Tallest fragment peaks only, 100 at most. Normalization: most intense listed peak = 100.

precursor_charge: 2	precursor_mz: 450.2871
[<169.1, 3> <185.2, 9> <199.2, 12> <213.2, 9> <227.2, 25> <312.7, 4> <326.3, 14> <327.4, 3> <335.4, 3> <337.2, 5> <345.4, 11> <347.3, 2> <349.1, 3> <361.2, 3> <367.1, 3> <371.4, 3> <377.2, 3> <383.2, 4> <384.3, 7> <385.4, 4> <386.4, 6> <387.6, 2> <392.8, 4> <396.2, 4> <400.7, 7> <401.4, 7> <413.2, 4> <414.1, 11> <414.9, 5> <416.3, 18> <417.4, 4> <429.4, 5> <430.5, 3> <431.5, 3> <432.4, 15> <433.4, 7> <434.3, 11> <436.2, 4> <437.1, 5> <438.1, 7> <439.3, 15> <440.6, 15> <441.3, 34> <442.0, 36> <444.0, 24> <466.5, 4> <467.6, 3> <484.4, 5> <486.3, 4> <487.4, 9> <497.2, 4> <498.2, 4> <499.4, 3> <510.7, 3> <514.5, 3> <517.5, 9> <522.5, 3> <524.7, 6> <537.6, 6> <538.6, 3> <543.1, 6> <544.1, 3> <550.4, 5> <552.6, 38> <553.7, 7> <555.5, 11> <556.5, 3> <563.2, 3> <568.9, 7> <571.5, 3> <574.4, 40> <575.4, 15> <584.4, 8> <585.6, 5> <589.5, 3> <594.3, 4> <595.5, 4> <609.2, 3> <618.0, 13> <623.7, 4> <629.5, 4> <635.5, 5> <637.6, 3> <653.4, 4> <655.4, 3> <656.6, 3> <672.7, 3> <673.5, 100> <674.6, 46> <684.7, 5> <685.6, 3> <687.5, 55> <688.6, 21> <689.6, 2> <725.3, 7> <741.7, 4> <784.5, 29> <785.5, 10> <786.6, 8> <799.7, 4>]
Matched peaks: 199.2 [a2]; 227.2 [b2]; 326.3 [b3]; 345.4 [y3]; 416.3 [y4]; 417.4 [y4 M+1]; 441.3 [prec-H2O++]; 466.5 [b5-H2O]; 484.4 [b5]; 487.4 [y5]; 555.5 [b6]; 574.4 [y6]; 575.4 [y6 M+1]; 655.4 [y7-H2O]; 673.5 [y7]; 674.6 [y7 M+1]; 786.6 [y8]
Leading candidate: LIVSAAGLR
Probability: 99%
Modified residues: none
Molecular formula: C40H74N12O11
Cleavages seen: 6 of 8
Measured neutral mass: 898.560 Da
Residues the ladder does not order: G7-R9

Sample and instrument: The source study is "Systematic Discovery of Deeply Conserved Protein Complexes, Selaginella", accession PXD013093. The sample is from Selaginella moellendorffii. Native extract in Tris/NaCl/NP40 buffer; SEC or triple-column ion exchange (PolyWax, PolyWax, PolyCAT) HPLC fractionation; SP3 or ultrafiltration buffer exchange, reduction/alkylation, trypsin digest, C18 desalting; 75 min data-dependent LC-MS/MS on Orbitrap Fusion/Lumos. Sample conditions: run type: fraction series; material: green tissue; extract: native protein extract, size exclusion chromatography; fraction: SEC fraction 06. Proteins were proteolysed with trypsin. What were the spectra measured on? Orbitrap Fusion Lumos. Expect fragment mass errors of up to 0.5 m/z.